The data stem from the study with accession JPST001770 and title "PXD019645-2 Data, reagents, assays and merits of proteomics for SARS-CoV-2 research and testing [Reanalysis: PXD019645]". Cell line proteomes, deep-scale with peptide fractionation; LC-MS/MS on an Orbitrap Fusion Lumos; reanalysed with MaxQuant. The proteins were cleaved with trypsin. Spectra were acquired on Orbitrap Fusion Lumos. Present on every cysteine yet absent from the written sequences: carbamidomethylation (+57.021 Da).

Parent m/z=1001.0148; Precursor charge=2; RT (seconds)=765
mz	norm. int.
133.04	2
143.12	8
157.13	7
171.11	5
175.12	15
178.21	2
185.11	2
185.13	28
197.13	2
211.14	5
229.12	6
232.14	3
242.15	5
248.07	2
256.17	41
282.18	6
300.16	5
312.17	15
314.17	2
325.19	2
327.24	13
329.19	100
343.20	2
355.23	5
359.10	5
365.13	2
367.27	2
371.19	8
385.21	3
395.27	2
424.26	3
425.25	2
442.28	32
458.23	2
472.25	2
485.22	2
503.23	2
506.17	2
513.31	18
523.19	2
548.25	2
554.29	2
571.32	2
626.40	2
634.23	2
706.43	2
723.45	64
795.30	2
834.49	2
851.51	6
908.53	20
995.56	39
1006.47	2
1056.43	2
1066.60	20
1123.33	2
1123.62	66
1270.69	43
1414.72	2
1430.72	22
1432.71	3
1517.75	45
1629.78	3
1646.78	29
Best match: IAAVESCFGASGQPLALPGR - 99%
Elemental formula: C87H141N25O27S; Calculated mass: 2000.0149 Da; Error: +0.1 ppm; Cleavages seen: 18 of 19; Residues the ladder does not order: I1-A2
Ion assignments: y1 +R (175.12), y2 +G (232.14), y3 +P (329.19), y4 +L (442.28), y5 +A (513.31), y6 +L (626.40), y7 +P (723.45), y8 +Q (851.51), y9 +G (908.53), y10 +S (995.56), y11 +A (1066.60), y12 +G (1123.62), y13 +F (1270.69), y14 +C (1430.72), y15 +S (1517.75), y16 +E (1646.78), b2 +IA (185.13), b3 +A (256.17), b4 +V (355.23), b10 (1006.47), y3-NH3 (312.17), y4-H2O (424.26), y4-NH3 (425.25), y16-NH3 (1629.78), a2 (157.13), a4 (327.24), int AV-CO (143.12), int AV (171.11), int PL (211.14), int VE (229.12), int AAV (242.15), int SC (248.07), int PLA (282.18), int AVE (300.16), int CFG (365.13), int AAVE (371.19), int PLAL (395.27), imm C(cam) (133.04)